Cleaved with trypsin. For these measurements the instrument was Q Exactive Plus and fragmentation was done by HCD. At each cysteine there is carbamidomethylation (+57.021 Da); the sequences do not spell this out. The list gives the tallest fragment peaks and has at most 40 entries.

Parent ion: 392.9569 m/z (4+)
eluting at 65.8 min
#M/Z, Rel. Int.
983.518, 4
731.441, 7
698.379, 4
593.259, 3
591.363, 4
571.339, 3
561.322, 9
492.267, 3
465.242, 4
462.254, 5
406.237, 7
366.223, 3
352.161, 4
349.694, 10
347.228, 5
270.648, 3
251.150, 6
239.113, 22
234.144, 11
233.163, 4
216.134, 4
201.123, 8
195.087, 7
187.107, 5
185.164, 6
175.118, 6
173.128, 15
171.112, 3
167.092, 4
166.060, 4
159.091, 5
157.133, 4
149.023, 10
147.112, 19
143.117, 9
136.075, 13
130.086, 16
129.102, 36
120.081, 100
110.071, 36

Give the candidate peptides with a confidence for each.
FTHTVGDLHVDLSK
Match confidence: 99%

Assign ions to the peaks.
* 147.112 = y1
* 234.144 = y2
* 347.228 = y3
* 462.254 = y4
* 561.322 = y5
* 698.379 = y6
* 349.694 = y6^2
* 406.237 = y7^2
* 983.518 = y9
* 129.102 = y1-H2O
* 130.086 = y1-NH3
* 216.134 = y2-H2O
* 173.128 = int. TV-CO
* 201.123 = int. TV
* 239.113 = int. TH
* 251.150 = int. LH
* 352.161 = int. HVD
* 465.242 = int. DLHV
* 110.071 = imm. H
* 120.081 = imm. F